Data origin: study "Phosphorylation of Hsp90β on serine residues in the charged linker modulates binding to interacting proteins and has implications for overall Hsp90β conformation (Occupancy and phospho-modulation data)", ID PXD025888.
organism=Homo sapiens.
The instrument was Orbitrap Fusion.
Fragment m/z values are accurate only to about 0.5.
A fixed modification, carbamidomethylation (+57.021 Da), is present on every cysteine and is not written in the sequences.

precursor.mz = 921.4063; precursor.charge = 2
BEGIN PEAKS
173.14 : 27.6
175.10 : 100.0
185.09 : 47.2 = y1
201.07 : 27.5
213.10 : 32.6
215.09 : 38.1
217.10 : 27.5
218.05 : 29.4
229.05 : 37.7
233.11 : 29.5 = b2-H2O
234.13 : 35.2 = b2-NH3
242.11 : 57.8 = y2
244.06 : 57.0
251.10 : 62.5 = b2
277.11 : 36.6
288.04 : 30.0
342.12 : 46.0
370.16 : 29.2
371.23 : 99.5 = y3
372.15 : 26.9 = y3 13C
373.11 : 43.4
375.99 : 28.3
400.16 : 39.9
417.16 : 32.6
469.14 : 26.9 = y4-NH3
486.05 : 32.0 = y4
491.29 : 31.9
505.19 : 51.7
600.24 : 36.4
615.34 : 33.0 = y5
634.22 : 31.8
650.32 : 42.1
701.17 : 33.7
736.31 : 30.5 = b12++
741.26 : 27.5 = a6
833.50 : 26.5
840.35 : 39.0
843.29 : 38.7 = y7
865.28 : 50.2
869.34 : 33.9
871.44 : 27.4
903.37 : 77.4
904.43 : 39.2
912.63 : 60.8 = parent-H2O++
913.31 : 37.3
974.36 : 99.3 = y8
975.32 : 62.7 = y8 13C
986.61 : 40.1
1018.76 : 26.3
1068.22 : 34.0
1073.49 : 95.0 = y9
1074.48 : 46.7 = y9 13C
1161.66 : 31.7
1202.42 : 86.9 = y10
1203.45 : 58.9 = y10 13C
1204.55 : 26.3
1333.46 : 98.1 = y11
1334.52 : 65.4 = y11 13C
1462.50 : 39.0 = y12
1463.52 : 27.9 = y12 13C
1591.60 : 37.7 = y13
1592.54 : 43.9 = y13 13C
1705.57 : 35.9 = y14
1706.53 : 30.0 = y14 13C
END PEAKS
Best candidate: K(+8.01)NEEMEVMEVEDEGR(+10.01)
How sure: very strong, 99%
Modifications: a heavy SILAC label on K1 and a heavy SILAC label on R15; Formula: C60[13C]12H118N14[15N]6O31S2; Theoretical neutral mass: 1840.7938 Da; Precursor error: +2.3 ppm; Matched intensity: 51%; Source protein: Microfibrillar-associated protein 1 (MFAP1, P55081); Location: 160-174; Observed mass: 1840.798 Da; Stretches of unproven order: E9-V10